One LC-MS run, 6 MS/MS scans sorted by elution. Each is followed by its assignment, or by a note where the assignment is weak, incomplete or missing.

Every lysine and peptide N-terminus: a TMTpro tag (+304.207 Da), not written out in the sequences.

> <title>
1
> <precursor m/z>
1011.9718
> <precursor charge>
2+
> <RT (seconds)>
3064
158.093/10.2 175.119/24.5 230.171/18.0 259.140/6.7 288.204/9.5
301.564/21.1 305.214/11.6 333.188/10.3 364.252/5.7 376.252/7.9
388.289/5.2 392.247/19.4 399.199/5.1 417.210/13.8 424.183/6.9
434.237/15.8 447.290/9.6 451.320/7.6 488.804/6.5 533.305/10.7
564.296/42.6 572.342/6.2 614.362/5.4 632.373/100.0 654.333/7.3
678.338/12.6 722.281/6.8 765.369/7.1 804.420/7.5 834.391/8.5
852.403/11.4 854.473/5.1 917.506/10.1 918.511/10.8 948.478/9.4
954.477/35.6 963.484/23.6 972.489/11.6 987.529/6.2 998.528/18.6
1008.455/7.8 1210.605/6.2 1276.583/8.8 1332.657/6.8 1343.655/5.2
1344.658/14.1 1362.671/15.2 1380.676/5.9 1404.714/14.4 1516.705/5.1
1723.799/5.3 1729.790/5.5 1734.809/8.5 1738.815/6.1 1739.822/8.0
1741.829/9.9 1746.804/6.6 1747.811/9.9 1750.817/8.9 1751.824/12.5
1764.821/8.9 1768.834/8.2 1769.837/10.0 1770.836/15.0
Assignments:
158.093: y1-NH3
175.119: y1
259.140: y2-NH3
305.214: intact tag
333.188: y3
364.252: a1
392.247: b1
417.210: y4-NH3
434.237: y4
533.305: y5
564.296: b3
614.362: y6-H2O
632.373: y6
678.338: b4
765.369: b5
804.420: y8
834.391: b6-H2O
852.403: b6
917.506: y9
918.511: y9+i
1008.455: b8-H3PO4
Likeliest peptide: SGDNSSSS[+79.9663]LGDVVTGTR - 0.55 or SGDNSSS[+79.9663]SLGDVVTGTR - 0.40
The site of the modification is ambiguous.

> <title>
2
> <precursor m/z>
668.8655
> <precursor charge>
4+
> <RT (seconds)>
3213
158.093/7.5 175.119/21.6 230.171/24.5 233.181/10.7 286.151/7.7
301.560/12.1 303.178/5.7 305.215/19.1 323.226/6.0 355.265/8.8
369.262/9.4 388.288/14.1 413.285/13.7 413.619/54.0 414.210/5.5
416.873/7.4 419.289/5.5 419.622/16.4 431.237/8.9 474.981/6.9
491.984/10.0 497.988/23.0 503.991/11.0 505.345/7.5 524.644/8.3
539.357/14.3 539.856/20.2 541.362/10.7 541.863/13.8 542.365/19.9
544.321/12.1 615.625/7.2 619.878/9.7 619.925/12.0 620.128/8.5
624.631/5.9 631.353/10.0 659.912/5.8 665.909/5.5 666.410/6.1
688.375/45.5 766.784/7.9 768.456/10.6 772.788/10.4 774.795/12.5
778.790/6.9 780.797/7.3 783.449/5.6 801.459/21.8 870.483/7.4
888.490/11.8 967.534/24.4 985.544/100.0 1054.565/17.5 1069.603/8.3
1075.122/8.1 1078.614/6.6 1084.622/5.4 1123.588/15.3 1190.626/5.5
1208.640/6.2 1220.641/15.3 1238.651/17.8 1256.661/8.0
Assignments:
158.093: y1-NH3
175.119: y1
286.151: y2-NH3
303.178: y2
305.215: intact tag
369.262: b1²⁺
414.210: y3-NH3
431.237: y3
544.321: y4
619.925: b3-H3PO4²⁺
631.353: y5
659.912: b3-H2O²⁺
688.375: y6
783.449: y7-H2O
801.459: y7
870.483: y8-H2O
888.490: y8
967.534: y9-H2O
985.544: y9
1054.565: y10-H3PO4
1238.651: y12-H3PO4
Likeliest peptide: KKS[+79.9663]PSS[+79.9663]PSLGSLQQR - 0.95

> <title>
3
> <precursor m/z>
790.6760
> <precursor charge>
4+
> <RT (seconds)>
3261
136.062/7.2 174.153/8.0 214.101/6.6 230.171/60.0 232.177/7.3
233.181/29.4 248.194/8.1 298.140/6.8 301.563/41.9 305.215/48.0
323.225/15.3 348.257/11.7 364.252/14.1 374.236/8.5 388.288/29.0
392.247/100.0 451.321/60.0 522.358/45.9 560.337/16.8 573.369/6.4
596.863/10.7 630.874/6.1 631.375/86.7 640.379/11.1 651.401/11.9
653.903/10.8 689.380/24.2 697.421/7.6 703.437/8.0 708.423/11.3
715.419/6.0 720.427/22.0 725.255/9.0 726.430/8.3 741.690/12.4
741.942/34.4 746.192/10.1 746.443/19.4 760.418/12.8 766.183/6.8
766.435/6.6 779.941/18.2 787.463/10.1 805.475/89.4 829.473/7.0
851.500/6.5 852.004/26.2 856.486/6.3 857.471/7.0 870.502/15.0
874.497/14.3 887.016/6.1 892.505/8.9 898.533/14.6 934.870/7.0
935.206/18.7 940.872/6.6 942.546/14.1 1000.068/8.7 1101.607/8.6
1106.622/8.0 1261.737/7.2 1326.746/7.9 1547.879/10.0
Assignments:
298.140: int PAE
305.215: intact tag
364.252: a1
392.247: b1
451.321: y1
522.358: y2
560.337: b3
596.863: b6²⁺
631.375: b7-H3PO4²⁺
651.401: y3
653.903: y7-H3PO4²⁺
689.380: b4
703.437: y8-H3PO4²⁺
708.423: y4
715.419: b9-H3PO4²⁺
760.418: b5
766.183: p-H3PO4⁴⁺
766.435: p-H3PO4⁴⁺+i
779.941: b10-H3PO4²⁺
787.463: y5-H2O
805.475: y5
829.473: b11-H3PO4²⁺
852.004: y11-H3PO4²⁺
874.497: y6-H3PO4
1261.737: b7-H3PO4
Likeliest peptide: SPAEAKS[+79.9663]PAEVKS[+79.9663]PGEAK - 0.99

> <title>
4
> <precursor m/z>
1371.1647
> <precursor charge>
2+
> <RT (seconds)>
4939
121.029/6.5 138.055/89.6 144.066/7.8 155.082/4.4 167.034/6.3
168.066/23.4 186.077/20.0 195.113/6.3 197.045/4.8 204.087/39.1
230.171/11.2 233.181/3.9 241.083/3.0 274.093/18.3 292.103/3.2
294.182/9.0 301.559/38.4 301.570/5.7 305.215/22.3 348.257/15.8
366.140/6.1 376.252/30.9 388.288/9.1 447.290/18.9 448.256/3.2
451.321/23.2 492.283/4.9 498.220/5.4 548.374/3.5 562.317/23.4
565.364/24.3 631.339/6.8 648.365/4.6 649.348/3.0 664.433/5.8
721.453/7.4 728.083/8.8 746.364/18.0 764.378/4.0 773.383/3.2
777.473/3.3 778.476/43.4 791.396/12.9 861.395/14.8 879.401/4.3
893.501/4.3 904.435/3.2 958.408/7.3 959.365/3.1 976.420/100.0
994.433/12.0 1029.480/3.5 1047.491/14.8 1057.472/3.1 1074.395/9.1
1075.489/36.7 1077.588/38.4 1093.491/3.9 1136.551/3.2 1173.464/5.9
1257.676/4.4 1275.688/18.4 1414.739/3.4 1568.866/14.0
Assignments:
195.113: int PP
294.182: int VPP
305.215: intact tag
348.257: a1
376.252: b1
447.290: b2
451.321: y1
492.283: int PPVPT
498.220: int PTPSD
562.317: b3
565.364: y2
631.339: b4-H3PO4
664.433: y3
721.453: y4
746.364: b5-H3PO4
778.476: y5
861.395: b6-H3PO4
893.501: y6
959.365: b6
976.420: b7-H3PO4
1074.395: b7
1075.489: b8-H3PO4
1077.588: y8
1173.464: b8
1257.676: y10-H2O
1275.688: y10
1568.866: y13
Likeliest peptide: AADS[+79.9663]DDDVPPVPTPSDGGVNK - 0.99

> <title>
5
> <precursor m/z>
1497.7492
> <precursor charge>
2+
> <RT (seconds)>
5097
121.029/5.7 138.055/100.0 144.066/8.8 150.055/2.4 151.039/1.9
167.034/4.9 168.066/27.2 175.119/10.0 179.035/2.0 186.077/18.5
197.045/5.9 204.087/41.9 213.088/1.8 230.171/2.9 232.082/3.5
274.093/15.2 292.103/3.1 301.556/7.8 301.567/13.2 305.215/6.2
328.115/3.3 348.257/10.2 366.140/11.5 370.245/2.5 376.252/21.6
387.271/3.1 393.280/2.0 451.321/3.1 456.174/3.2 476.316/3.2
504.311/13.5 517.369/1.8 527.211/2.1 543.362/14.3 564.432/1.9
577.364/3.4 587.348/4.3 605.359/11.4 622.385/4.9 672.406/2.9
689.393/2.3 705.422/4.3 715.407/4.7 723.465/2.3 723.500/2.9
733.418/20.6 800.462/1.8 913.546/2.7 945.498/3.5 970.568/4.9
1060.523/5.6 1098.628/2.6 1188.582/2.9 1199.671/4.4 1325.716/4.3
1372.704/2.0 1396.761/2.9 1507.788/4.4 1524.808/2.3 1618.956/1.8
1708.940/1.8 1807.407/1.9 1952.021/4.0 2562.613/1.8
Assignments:
175.119: y1
305.215: intact tag
328.115: int PDD
348.257: a1
370.245: y3-NH3
376.252: b1
387.271: y3
456.174: int QPDD
476.316: a2
504.311: b2
527.211: int PDDQA
543.362: y5
577.364: a3
587.348: b3-H2O
605.359: b3
672.406: y6
705.422: a4
715.407: b4-H2O
733.418: b4
800.462: y7
913.546: y8
945.498: b6
970.568: y9
1060.523: b7
1098.628: y10
1188.582: b8
1199.671: y11
1325.716: y13-H3PO4
1372.704: b10
1396.761: y14-H3PO4
1524.808: y15-H3PO4
1708.940: y17-H3PO4
1952.021: y19-H3PO4
Likeliest peptide: AQTQPDDQAIQAGS[+79.9663]TQGLQEGVLVR - 0.95

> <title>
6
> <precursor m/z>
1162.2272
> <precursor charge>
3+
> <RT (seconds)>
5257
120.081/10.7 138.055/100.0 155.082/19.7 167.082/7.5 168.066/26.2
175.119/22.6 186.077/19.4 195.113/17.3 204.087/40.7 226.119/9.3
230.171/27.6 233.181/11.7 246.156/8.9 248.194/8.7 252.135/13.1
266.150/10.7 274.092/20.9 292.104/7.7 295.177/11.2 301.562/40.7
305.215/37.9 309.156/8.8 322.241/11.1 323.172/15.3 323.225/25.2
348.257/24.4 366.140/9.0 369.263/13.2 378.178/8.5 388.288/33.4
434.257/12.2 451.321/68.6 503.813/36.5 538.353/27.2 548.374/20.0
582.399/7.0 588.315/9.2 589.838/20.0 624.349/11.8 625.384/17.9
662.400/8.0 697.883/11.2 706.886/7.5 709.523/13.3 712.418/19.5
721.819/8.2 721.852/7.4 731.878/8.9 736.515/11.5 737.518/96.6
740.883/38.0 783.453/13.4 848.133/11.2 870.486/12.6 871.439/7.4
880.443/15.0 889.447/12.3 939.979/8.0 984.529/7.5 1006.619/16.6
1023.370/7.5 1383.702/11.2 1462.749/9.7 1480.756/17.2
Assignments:
120.081: F immonium
155.082: int PG
195.113: int PP
252.135: int PPG
305.215: intact tag
309.156: int PPGG
369.263: b1²⁺
451.321: y1
503.813: b4²⁺
538.353: y2
589.838: b6²⁺
624.349: b7-H3PO4²⁺
625.384: y3
697.883: b8-H3PO4²⁺
709.523: a1
712.418: y4
731.878: y13-H2O²⁺
737.518: b1
740.883: y13²⁺
783.453: y5
870.486: y6
880.443: b11-H3PO4²⁺
984.529: y7
1006.619: b4
1383.702: y12
1462.749: y13-H2O
1480.756: y13
Likeliest peptide: KPGDGDS[+79.9663]FYSDFPPGGSTNSASSSK - 0.95

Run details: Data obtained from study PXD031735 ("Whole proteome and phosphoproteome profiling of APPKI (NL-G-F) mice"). Species: Mus musculus. Sample details: material: brain. The digest was prepared with trypsin. Measured on Q Exactive HF (HCD).